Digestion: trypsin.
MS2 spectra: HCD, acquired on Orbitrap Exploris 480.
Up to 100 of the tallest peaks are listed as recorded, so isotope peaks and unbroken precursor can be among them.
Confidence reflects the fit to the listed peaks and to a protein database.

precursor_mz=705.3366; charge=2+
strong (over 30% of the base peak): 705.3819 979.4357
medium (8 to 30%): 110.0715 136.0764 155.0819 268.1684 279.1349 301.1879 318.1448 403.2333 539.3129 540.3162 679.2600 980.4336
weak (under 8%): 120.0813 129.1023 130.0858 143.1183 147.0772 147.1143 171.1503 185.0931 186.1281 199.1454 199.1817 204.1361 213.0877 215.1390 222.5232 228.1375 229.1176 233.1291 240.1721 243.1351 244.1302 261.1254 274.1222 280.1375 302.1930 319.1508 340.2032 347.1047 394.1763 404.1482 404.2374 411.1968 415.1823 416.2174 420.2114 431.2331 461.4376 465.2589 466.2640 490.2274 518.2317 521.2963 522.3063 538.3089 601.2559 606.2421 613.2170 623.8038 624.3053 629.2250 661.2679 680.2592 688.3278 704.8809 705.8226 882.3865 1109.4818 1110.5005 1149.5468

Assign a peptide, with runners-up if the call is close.
YPGLPSYSEDPGK (prob. 99%)

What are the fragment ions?
129.1023: y1-H2O, 130.0858: y1-NH3, 136.0764: immonium Y, 147.1143: y1, 204.1361: y2, 233.1291: a2, 261.1254: b2, 268.1684: PGL internal, 301.1879: y3, 302.1930: y3 isotope, 318.1448: b3, 319.1508: b3 isotope, 403.2333: a4, 404.2374: a4 isotope, 416.2174: y4, 431.2331: b4, 490.2274: y9++, 623.8038: y12++, 624.3053: y12++ isotope, 679.2600: PSYSED internal, 680.2592: PSYSED internal isotope, 882.3865: y8, 979.4357: y9, 980.4336: y9 isotope, 1109.4818: b10, 1149.5468: y11